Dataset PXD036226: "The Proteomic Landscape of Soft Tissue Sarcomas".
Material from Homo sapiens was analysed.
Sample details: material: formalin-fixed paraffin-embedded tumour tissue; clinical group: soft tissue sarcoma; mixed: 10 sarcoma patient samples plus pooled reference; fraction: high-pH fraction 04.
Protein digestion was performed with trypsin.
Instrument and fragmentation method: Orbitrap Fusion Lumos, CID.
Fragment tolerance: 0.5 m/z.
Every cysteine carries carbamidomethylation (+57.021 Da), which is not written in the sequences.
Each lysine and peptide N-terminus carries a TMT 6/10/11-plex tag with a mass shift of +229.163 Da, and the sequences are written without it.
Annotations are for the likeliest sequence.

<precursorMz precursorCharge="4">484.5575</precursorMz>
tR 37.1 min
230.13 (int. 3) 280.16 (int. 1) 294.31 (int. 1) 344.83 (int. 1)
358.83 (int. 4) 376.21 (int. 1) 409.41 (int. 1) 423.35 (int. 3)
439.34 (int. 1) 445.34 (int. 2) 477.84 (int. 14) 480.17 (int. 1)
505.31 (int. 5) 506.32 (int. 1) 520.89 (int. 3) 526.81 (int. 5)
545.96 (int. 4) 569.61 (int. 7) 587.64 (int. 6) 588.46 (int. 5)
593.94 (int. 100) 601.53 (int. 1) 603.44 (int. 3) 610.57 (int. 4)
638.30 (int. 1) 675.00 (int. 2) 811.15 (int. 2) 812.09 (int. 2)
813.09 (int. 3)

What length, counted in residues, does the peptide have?
Residue count: 8.

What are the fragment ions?
* 423.35 = b3++
* 477.84 = b6+++
* 505.31 = y2
* 506.32 = y2 M+1
* 545.96 = y5++
* 587.64 = b1
* 603.44 = y3-NH3
* 610.57 = y6++
* 675.00 = y7++

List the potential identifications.
KEEIKDEK
Assignment confidence: 99%

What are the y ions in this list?
y2, y5, y6 and y7.

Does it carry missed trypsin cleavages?
2 (after K1 and K5).